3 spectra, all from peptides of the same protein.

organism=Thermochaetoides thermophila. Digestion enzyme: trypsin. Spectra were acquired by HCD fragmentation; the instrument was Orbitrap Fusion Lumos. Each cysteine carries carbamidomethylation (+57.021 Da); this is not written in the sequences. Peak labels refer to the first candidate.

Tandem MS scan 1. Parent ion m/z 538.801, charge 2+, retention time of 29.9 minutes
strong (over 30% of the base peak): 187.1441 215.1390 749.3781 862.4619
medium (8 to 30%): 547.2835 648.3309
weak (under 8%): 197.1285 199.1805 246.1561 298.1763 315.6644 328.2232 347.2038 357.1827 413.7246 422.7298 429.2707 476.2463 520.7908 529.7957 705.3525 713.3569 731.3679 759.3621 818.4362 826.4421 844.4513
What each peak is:
246.1561 → y(2)
347.2038 → y(3)
476.2463 → y(4)
547.2835 → y(5)
648.3309 → y(6)
749.3781 → y(7)
862.4619 → y(8)
215.1390 → b(2)
328.2232 → b(3)
429.2707 → b(4)
315.6644 → y(6)-H2O++
731.3679 → y(7)-H2O
844.4513 → y(8)-H2O
422.7298 → y(8)-H2O++
197.1285 → b(2)-H2O
187.1441 → a(2)
529.7957 → precursor-H2O++
Possible sequences:
- TILTTAETAR, probability 99%

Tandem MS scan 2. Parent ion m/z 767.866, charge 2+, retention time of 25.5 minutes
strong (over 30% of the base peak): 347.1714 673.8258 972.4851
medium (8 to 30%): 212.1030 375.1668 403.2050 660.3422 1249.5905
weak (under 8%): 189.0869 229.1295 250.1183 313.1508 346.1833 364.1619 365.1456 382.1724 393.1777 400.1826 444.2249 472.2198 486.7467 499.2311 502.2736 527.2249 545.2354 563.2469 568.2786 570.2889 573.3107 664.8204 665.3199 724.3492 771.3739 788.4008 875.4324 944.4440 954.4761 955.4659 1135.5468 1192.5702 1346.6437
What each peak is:
346.1833 → y(4)
403.2050 → y(5)
502.2736 → y(6)
573.3107 → y(7)
660.3422 → y(8)
788.4008 → y(9)
875.4324 → y(10)
972.4851 → y(11)
486.7467 → y(11)++
1135.5468 → y(12)
568.2786 → y(12)++
1192.5702 → y(13)
1249.5905 → y(14)
1346.6437 → y(15)
673.8258 → y(15)++
724.3492 → y(16)++
189.0869 → b(2)
400.1826 → b(5)
563.2469 → b(6)
771.3739 → y(9)-NH3
954.4761 → y(11)-H2O
955.4659 → y(11)-NH3
664.8204 → y(15)-H2O++
382.1724 → b(5)-H2O
545.2354 → b(6)-H2O
212.1030 → internal PGG
313.1508 → internal PSQ
375.1668 → internal PGGY
472.2198 → internal PGGYP
570.2889 → internal PSQSAV
665.3199 → y(15)-H2O++ isotope
Possible sequences:
- STPGGYPSQSAVGGGGR, probability 99%

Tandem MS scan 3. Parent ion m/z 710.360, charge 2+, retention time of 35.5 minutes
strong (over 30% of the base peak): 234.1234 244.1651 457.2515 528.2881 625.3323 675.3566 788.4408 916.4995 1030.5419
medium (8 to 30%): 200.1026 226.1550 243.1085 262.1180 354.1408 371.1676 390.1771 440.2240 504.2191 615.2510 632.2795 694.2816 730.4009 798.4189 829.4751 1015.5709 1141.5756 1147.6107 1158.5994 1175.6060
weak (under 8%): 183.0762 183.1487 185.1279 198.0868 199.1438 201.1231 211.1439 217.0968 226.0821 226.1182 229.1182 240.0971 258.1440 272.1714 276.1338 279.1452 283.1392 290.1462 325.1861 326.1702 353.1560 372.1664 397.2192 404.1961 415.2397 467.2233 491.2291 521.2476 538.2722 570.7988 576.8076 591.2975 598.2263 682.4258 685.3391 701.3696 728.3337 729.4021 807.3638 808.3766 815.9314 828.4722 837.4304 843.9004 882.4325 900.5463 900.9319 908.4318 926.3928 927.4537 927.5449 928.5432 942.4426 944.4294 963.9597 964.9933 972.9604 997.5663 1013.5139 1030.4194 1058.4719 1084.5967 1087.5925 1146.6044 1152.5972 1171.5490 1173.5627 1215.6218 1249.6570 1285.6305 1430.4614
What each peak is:
457.2515 → y(4)
528.2881 → y(5)
675.3566 → y(6)
788.4408 → y(7)
916.4995 → y(8)
1030.5419 → y(9)
1158.5994 → y(10)
262.1180 → b(2)
390.1771 → b(3)
504.2191 → b(4)
632.2795 → b(5)
440.2240 → y(4)-NH3
1013.5139 → y(9)-NH3
1141.5756 → y(10)-NH3
372.1664 → b(3)-H2O
615.2510 → b(5)-NH3
728.3337 → b(6)-NH3
234.1234 → a(2)
226.1182 → internal APG
243.1085 → internal QN
276.1338 → internal FQ
283.1392 → internal PGQ
371.1676 → internal QNQ
Possible sequences:
- NFQNQIFAPGQR, probability 99%

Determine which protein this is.
Vesicular-fusion protein SEC18 (CTHT_0006660, G0RYH0, Chaetomium thermophilum).

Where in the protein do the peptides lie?
STPGGYPSQSAVGGGGR (101-117), NFQNQIFAPGQR (251-262), TILTTAETAR (862-871).

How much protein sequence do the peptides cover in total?
covered=39; length=900 residues; coverage=4%